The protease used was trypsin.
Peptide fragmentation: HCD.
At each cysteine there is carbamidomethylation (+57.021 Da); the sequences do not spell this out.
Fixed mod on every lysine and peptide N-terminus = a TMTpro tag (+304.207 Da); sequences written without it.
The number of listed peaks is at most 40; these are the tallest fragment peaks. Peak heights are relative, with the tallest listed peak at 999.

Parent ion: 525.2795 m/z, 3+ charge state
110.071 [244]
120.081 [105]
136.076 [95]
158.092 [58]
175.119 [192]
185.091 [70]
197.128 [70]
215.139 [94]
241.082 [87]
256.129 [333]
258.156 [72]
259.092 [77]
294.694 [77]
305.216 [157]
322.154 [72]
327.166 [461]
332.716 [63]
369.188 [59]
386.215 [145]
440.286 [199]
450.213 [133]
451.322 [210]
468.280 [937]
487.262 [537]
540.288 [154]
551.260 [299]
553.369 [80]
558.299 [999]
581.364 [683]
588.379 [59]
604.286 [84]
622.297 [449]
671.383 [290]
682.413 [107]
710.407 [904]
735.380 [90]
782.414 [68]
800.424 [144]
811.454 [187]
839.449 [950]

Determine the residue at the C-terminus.
Arginine (R).

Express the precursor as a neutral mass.
1572.817 Da. Working: subtract the proton mass 1.00728 from the m/z, then multiply by 3.

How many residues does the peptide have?
10 amino acid residues.

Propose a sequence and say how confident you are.
YLEEIATQM[+15.9949]R 0.99

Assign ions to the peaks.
{"Imm-Y": 136.076, "y1-NH3": 158.092, "y1": 175.119, "internal EE-H2O": 241.082, "y2-CH4SO": 258.156, "internal EE": 259.092, "cleaved tag": 305.216, "y2": 322.154, "y3-CH4SO": 386.215, "a1": 440.286, "y3": 450.213, "b1": 468.280, "y4-CH4SO": 487.262, "y4": 551.260, "a2": 553.369, "y5-CH4SO": 558.299, "b2": 581.364, "y5-H2O": 604.286, "y5": 622.297, "y6-CH4SO": 671.383, "a3": 682.413, "b3": 710.407, "y6": 735.380, "y7-CH4SO": 800.424, "a4": 811.454, "b4": 839.449}